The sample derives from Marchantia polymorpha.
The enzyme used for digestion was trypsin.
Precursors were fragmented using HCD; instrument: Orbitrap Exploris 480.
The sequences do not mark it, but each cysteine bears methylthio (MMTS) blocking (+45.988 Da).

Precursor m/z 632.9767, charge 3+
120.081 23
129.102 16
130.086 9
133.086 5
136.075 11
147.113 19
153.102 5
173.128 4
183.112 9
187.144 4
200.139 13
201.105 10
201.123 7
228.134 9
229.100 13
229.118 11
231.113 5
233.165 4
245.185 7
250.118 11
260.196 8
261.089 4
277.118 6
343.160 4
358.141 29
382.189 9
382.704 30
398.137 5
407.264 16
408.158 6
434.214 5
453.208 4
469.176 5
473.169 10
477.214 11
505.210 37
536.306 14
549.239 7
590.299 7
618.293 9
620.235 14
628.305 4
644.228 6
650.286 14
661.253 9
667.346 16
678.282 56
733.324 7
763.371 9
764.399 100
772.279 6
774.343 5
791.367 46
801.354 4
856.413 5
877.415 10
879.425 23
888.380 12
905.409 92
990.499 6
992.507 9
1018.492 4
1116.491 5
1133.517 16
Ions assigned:
ion	m/z
y(6)+	764.40
b(7)+	905.41
b(5)+	678.28
b(6)+	791.37
int(PMEF)	505.21
y(6)++	382.70
int(PME)	358.14
imm(F)	120.08
y(7)+	879.43
y(1)+	147.11
y(5)+	667.35
y(1)-H2O+	129.10
y(3)+	407.26
b(9)+	1133.52
y(4)+	536.31
a(5)+	650.29
int(PM)	229.10
int(LN-CO)	200.14
b(7)-NH3+	888.38
int(ID)	229.12
a(2)+	250.12
imm(Y)	136.08
a(7)+	877.42
int(PM-CO)	201.11
int(DPME)	473.17
int(PMEFI)	618.29
a(6)+	763.37
y(1)-NH3+	130.09
b(5)-NH3+	661.25
y(8)+	992.51
int(LN)	228.13
y(2)+	260.20
int(ID-CO)	201.12
b(4)+	549.24
a(8)+	990.50
int(MEF)	408.16
int(EF)	277.12
b(9)-NH3+	1116.49
b(6)-NH3+	774.34
b(3)+	434.21
b(2)-NH3+	261.09
int(NID)	343.16
b(8)+	1018.49
b(7)++	453.21
Ranked matches:
1. NYRDELNIDPMEFIK - 0.99
Molecular formula: C84H129N21O27S
Error: -0.3 ppm
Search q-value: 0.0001